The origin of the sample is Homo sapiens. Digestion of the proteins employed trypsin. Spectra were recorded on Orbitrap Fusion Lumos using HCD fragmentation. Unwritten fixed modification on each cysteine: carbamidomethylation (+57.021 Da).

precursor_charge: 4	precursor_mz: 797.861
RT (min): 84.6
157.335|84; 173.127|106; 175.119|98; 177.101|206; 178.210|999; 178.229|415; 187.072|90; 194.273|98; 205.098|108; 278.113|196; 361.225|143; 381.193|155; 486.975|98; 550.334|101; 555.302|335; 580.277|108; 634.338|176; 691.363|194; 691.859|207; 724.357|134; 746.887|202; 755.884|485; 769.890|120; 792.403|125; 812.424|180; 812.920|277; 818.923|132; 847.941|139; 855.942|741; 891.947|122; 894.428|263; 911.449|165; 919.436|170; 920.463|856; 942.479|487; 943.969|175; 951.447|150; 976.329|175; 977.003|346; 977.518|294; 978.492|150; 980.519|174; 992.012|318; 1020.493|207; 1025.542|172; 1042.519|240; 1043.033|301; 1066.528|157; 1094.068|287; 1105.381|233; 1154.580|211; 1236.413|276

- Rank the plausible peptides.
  {"ATEDGEEDEEMIESIENLEDLK(gg)GHSVR": 0.99}

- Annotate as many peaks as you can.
  175.119 y1; 187.072 GE internal; 361.225 y3; 555.302 y5; 634.338 y10^2; 691.363 y11^2; 691.859 y11^2+i; 746.887 y12-H2O^2; 755.884 y12^2; 812.424 y13^2; 812.920 y13^2+i; 855.942 y14^2; 911.449 y15-H2O^2; 920.463 y15^2; 976.329 b9; 977.003 y16^2; 1025.542 y8; 1042.519 y17^2; 1105.381 b10; 1154.580 y9; 1236.413 b11

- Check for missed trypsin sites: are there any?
  None present.

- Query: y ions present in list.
  y1, y3, y5, y8, y9, y10, y11, y12, y13, y14, y15, y16 and y17.

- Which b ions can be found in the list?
  b9, b10 and b11.

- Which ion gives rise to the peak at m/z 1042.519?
  The peak at m/z 1042.519 is y17^2: the last 17 residues (MIESIENLEDLKGHSVR), charge 2+.